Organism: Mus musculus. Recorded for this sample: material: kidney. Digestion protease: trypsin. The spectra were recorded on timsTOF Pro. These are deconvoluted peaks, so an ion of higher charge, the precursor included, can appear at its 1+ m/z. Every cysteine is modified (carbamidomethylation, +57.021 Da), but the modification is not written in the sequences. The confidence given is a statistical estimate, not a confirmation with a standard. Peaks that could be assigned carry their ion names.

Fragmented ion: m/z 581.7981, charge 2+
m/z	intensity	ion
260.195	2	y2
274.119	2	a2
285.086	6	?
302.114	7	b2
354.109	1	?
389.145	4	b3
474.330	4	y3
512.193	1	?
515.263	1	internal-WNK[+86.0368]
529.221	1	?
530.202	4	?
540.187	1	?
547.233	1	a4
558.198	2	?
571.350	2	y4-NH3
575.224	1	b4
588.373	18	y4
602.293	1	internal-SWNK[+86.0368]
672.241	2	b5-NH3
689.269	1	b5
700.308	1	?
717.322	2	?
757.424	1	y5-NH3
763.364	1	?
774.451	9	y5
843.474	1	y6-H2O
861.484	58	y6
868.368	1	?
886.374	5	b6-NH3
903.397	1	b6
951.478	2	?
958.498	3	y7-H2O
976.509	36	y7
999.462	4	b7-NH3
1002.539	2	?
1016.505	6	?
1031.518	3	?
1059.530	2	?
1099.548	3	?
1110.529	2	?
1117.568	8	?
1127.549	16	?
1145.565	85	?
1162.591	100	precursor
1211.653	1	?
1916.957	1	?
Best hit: WDSWNK[+86.0368]LK - 0.90
Chemical formula: C55H79N13O15; Mass error: -0.2 ppm; Bond coverage: 6 of 7; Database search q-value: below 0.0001; Order not shown by the fragments: L7-K8